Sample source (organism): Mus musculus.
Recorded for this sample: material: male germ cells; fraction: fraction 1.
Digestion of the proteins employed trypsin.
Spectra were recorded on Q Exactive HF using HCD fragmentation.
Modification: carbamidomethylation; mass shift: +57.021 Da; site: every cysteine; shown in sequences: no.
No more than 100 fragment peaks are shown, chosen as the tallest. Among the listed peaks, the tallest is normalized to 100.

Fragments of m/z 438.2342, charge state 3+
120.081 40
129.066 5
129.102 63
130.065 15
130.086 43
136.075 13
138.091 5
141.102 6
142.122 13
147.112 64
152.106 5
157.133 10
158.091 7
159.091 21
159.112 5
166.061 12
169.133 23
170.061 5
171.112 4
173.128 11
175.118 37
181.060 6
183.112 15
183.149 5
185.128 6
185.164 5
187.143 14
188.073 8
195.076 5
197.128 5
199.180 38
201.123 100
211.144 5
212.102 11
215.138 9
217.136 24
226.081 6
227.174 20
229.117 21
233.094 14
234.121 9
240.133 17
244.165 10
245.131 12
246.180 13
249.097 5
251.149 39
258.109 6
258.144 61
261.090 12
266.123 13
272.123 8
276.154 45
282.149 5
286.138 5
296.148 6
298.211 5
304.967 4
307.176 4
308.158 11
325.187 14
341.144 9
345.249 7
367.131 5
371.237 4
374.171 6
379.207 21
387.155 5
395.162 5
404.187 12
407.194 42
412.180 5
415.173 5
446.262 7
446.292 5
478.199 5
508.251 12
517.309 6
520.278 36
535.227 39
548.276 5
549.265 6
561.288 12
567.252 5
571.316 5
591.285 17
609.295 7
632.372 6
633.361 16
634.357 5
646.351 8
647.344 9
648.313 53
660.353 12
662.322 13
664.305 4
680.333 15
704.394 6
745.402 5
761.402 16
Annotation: y1-H2O at 129.102, y1-NH3 at 130.086, y1 at 147.112, b2 at 251.149, y2-H2O at 258.144, y2 at 276.154, b5-H2O^2+ at 296.148, ALL internal at 298.211, LME internal at 374.171, b3 at 379.207, HQE internal at 395.162, y3 at 407.194, b4 at 508.251, y4 at 520.278, b5-H2O at 591.285, b5 at 609.295, y5 at 633.361, b6-H2O at 662.322, b6 at 680.333, y6 at 704.394
Proposed peptide: IHQETALLMEK
ID confidence: 0.99
Not ruled out: n/a
Modifications: none | Formula: C57H97N15O18S | Share of listed intensity explained: 35% | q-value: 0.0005 | Protein: Ubiquitin carboxyl-terminal hydrolase 8 (Usp8, Q80U87) | Position in protein: 459-469 | Species: Mus musculus | Precursor neutral mass: 1311.681 Da